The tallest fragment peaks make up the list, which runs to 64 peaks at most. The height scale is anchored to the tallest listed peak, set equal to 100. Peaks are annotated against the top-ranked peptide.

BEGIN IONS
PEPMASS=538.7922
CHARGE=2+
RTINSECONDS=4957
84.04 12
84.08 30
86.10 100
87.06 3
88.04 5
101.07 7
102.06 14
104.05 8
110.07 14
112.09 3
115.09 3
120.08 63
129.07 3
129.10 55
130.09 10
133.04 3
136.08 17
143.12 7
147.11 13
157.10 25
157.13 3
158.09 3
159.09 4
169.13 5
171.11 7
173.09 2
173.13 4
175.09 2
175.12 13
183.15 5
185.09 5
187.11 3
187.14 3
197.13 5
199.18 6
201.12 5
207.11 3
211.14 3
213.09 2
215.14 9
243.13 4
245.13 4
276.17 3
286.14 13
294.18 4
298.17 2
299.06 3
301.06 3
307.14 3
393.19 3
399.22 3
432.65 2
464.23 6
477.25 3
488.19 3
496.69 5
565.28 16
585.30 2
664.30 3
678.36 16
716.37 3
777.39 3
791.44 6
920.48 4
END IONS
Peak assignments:
175.12: y1 +R
393.19: y3 +MS
464.23: y4 +A
565.28: y5 +T
678.36: y6 +L
791.44: y7 +I
920.48: y8 +E
157.10: b2 +GV
286.14: b3 +E
399.22: b4 +I
158.09: y1-NH3
245.13: y2-NH3
129.10: a2
173.09: internal-TA
187.14: internal-LT-CO
197.13: internal-LT-H2O
215.14: internal-LT
243.13: internal-EI
84.04: immonium E-H2O
86.10: immonium L/I
102.06: immonium E
104.05: immonium M
112.09: immonium R-NH3
What it could be: {"GVEILTAMSR": 0.99}
Theoretical neutral mass: 1075.5696 Da
Bond coverage: 7 of 9
From protein: T-complex protein 1 subunit delta (CCT4, A0A671TEU4)
Residues: 146-155
Neutral mass: 1075.570 Da
Residues the ladder does not order: G1-V2, M8-S9

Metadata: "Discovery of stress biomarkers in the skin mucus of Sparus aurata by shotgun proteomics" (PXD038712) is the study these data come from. organism=Sparus aurata. Sample details: material: skin mucus; treatment: hypoxia. Proteolysis: trypsin. Spectrometer: Q Exactive.